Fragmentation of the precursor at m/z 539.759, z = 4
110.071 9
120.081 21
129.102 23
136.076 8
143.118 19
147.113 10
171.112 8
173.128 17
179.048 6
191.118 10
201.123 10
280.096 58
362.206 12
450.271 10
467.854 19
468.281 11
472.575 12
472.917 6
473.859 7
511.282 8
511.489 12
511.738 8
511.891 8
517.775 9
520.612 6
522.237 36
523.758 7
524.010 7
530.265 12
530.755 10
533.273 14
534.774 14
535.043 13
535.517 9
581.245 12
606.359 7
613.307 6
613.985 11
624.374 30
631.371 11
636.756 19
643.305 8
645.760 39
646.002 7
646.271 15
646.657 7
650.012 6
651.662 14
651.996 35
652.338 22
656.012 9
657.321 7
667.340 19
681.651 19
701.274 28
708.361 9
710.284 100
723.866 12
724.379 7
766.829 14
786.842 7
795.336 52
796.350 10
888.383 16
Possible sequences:
* LPAVSVGLEEC(+57.02)NHEC(+57.02)KGEK (confidence 0.99)
Modifications: carbamidomethylation on C11 and carbamidomethylation on C15 | Chemical formula: C89H146N26O32S2 | Calculated monoisotopic mass: 2155.0038 Da | Intensity explained: 42% | Bond coverage: 9 of 18 | Observed mass: 2155.007 Da
Identified fragments: 110.071: immonium H, 129.102: y1-H2O, 147.113: y1, 450.271: b5-H2O, 468.281: b5, 473.859: y11+++, 511.489: y18++++, 511.738: y18++++ iso1, 581.245: y9++, 606.359: b7-H2O, 624.374: b7, 636.756: y10-H2O++, 645.760: y10++, 681.651: y18+++, 701.274: y11-H2O++, 710.284: y11++, 766.829: y12++, 795.336: y13++, 888.383: y15++

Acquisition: Experimental condition: run type: standard. The fragmentation method was HCD. Origin: chemical peptide synthesis.